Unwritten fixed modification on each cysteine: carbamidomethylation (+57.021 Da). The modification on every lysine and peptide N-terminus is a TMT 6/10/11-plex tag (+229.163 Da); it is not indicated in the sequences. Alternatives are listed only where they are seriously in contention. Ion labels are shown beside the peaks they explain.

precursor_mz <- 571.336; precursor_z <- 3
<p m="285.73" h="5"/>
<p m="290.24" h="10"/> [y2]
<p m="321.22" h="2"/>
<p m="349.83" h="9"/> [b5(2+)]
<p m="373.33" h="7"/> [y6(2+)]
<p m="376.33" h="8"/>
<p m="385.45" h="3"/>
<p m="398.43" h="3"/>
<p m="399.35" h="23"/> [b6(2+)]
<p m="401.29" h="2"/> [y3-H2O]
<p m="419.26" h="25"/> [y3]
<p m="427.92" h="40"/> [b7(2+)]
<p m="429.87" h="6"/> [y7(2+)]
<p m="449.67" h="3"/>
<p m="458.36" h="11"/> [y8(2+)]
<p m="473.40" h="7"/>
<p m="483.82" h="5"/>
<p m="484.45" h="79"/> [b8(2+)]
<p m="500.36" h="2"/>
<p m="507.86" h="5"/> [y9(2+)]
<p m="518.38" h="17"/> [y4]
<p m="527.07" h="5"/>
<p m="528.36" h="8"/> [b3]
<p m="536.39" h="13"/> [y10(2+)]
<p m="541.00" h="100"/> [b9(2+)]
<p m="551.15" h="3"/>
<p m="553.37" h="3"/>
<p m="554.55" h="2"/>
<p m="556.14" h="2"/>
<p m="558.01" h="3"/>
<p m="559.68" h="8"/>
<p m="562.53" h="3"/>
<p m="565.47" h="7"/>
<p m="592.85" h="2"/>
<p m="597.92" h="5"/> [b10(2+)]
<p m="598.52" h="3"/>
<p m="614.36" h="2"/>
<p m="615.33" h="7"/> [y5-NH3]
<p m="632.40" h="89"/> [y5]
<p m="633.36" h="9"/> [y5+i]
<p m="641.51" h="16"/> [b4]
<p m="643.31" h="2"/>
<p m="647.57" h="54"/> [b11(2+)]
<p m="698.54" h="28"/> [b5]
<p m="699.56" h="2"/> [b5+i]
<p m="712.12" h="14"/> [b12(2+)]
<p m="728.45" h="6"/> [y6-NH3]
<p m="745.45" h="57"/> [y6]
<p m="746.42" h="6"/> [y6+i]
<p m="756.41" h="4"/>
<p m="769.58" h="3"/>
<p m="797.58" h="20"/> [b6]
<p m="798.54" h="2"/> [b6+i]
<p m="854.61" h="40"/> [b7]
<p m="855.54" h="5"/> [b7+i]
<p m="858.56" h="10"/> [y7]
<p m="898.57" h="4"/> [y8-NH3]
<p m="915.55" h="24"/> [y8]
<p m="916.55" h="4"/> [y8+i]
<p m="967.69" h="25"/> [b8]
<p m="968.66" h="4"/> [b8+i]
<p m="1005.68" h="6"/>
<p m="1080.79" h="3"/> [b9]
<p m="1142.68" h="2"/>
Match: QGLIGVGLINVEDR
Confidence: high, 99%
Formula: C72[13C]4H131N20[15N]O23
Calculated mass: 1710.9831 Da
Cleavages seen: 10 of 13
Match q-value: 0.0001
Organism: Homo sapiens
Measured neutral mass: 1710.986 Da
Order not shown by the fragments: Q1-L3, D13-R14

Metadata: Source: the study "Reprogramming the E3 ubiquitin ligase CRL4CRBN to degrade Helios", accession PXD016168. Sample origin: Homo sapiens. The sample: run type: fraction series; strain: Jurkat; material: cells; health: T-cell acute lymphoblastic leukemia cell line; time: 4 hours; tmt channels: vehicle (DMSO) x3, ALV1 1 µM, ALV2 1 µM; fraction: 21. Peptides were produced with trypsin as the protease. Instrument: Orbitrap Fusion Lumos; fragmentation: CID. Expect fragment mass errors of up to 0.5 m/z.